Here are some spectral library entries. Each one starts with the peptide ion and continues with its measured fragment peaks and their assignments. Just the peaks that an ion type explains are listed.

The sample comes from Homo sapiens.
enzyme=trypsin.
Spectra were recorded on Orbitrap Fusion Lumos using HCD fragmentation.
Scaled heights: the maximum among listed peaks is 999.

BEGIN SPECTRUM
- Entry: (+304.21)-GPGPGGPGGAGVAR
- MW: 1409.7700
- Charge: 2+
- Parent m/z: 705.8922
|Product m/z|Int.|label|
|-----|-----|-----|
|157.108|27|y_1-H2O|
|175.118|250|y_1|
|212.102|67|internal GPG|
|229.129|94|y_2-NH3|
|305.214|163|tag ion|
|334.240|44|a_1|
|362.235|721|b_1|
|385.218|54|y_4-NH3|
|402.244|53|y_4|
|439.229|45|internal PGGAGV|
|448.240|80|y_11²⁺|
|473.281|59|y_5|
|516.309|246|b_3|
|525.276|140|y_13²⁺|
|530.305|55|y_6|
|587.324|36|y_7|
|652.377|206|b_5-H2O|
|670.382|177|b_5|
|684.377|219|y_8|
|696.885|149|precursor-H2O²⁺|
|727.404|332|b_6|
|741.396|120|y_9|
|798.420|105|y_10|
|878.445|47|y_11-NH3|
|881.480|58|b_8|
|895.472|367|y_11|
|938.502|63|b_9|
|952.493|145|y_12|
|1009.539|117|b_10|
|1032.519|108|y_13-NH3|
|1049.546|999|y_13|
|1066.558|150|b_11|
|1165.622|92|b_12|
END SPECTRUM
Chance of being right: 99%

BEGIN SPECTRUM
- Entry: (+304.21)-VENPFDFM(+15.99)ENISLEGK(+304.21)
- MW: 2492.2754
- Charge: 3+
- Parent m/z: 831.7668
|Product m/z|Int.|label|
|-----|-----|-----|
|120.080|166|immonium F|
|173.128|30|internal IS-CO|
|200.139|43|internal NI-CO|
|201.123|33|internal IS|
|228.134|34|internal NI|
|244.092|34|internal EN|
|259.074|33|internal M(+15.99)E-H2O|
|277.085|103|internal M(+15.99)E|
|295.110|73|internal FM(+15.99)|
|305.214|176|tag ion|
|360.155|236|internal PFD|
|376.287|52|a_1|
|391.127|113|internal M(+15.99)EN|
|404.282|196|b_1|
|410.137|57|internal DFM(+15.99)|
|424.153|57|internal FM(+15.99)E|
|451.319|271|y_1|
|474.197|45|internal NPFD|
|508.341|810|y_2|
|533.324|194|b_2|
|538.195|56|internal FM(+15.99)EN|
|619.373|123|a_3|
|637.383|585|y_3|
|647.367|999|b_3|
|654.258|29|internal PFDFM(+15.99)|
|744.421|49|b_4|
|750.466|332|y_4|
|783.301|40|internal PFDFM(+15.99)E|
|819.489|68|y_5-H2O|
|837.498|880|y_5|
|863.493|82|a_5|
|891.488|318|b_5|
|950.582|72|y_6|
|989.489|29|b_6-NH3|
|1006.514|762|b_6|
|1064.622|50|y_7|
|1125.587|53|a_7|
|1153.582|320|b_7|
|1193.667|40|y_8|
|1236.619|29|b_8-CH4SO|
|1300.617|84|b_8|
|1429.659|39|b_9|
|1543.701|30|b_10|
END SPECTRUM
Chance of being right: 99%

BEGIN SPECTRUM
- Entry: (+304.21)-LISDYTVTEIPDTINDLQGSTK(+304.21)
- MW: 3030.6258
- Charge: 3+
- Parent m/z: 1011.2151
|Product m/z|Int.|label|
|-----|-----|-----|
|136.075|368|immonium Y|
|185.091|86|internal PD-CO|
|213.086|189|internal PD|
|231.097|87|internal TE|
|265.119|72|internal YT|
|296.124|158|internal PDT-H2O|
|305.214|273|tag ion|
|314.135|252|internal PDT|
|343.161|97|internal IND|
|418.299|233|b_1|
|427.219|121|internal IPDT|
|451.320|763|y_1|
|531.382|235|b_2|
|552.367|267|y_2|
|618.414|186|b_3|
|639.399|283|y_3|
|656.289|159|internal PDTIND|
|696.421|999|y_4|
|733.440|847|b_4|
|796.927|131|y_12²⁺|
|824.478|361|y_5|
|853.466|119|y_13²⁺|
|896.504|735|b_5|
|937.563|349|y_6|
|979.540|528|b_6-H2O|
|997.552|870|b_6|
|1052.589|164|y_7|
|1078.605|231|b_7-H2O|
|1096.617|360|b_7|
|1166.630|320|y_8|
|1197.665|268|b_8|
|1308.702|237|b_9-H2O|
|1326.709|663|b_9|
|1380.763|107|y_10|
|1439.792|524|b_10|
|1574.830|87|y_12-H2O|
|1575.819|138|y_12-NH3|
|1592.841|782|y_12|
END SPECTRUM
Chance of being right: 99%

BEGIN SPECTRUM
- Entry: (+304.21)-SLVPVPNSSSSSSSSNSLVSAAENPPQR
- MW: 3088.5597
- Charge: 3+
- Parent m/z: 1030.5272
|Product m/z|Int.|label|
|-----|-----|-----|
|169.133|31|internal VP-CO|
|175.118|71|y_1|
|197.128|27|internal VP|
|202.082|16|internal NS|
|212.103|50|internal PN|
|244.092|34|internal EN|
|281.123|16|internal PNS-H2O|
|296.195|20|internal VPV|
|299.134|78|internal PNS|
|305.214|40|tag ion|
|386.166|32|internal PNSS|
|392.246|90|b_1|
|400.230|58|y_3|
|473.199|22|internal PNSSS|
|477.336|23|a_2|
|479.272|23|y_4-H2O|
|480.256|118|y_4-NH3|
|497.282|732|y_4|
|505.329|275|b_2|
|576.403|81|a_3|
|594.299|31|y_5-NH3|
|604.398|999|b_3|
|611.325|142|y_5|
|701.449|46|b_4|
|735.365|26|y_14²⁺|
|740.368|96|y_6|
|772.523|104|a_5|
|800.518|859|b_5|
|811.404|181|y_7|
|882.441|122|y_8|
|969.473|406|y_9|
|1011.614|26|b_7|
|1012.615|30|b_7 M+1|
|1068.541|218|y_10|
|1181.625|76|y_11|
|1185.678|23|b_9|
|1268.653|49|y_12|
|1269.658|67|y_12 M+1|
|1272.708|21|b_10|
|1382.696|19|y_13|
|1469.731|42|y_14|
|1470.733|52|y_14 M+1|
|1533.799|18|b_13|
END SPECTRUM
Chance of being right: 99%

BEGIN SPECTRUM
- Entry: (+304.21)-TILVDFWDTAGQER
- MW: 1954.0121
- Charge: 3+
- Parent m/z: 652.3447
|Product m/z|Int.|label|
|-----|-----|-----|
|120.081|506|immonium F|
|159.091|549|immonium W|
|175.119|157|y_1|
|215.102|75|internal VD|
|287.134|25|y_2-NH3|
|302.114|54|internal WD|
|304.161|72|y_2|
|305.214|60|tag ion|
|306.160|36|internal FW-CO|
|328.187|45|internal LVD|
|334.155|60|internal FW|
|406.262|146|b_1|
|432.219|54|y_3|
|449.182|31|internal DFW|
|472.215|47|y_4-NH3|
|489.241|390|y_4|
|491.350|36|a_2|
|501.336|23|b_2-H2O|
|519.346|440|b_2|
|560.278|227|y_5|
|632.429|687|b_3|
|643.315|35|y_6-H2O|
|661.325|548|y_6|
|703.502|27|a_4|
|731.498|231|b_4|
|758.341|159|y_7-H2O|
|776.352|805|y_7|
|846.524|999|b_5|
|944.421|64|y_8-H2O|
|962.430|457|y_8|
|965.596|78|a_6|
|993.591|443|b_6|
|1109.498|94|y_9|
|1206.520|28|y_10-H2O|
|1224.524|156|y_10|
END SPECTRUM
Chance of being right: 99%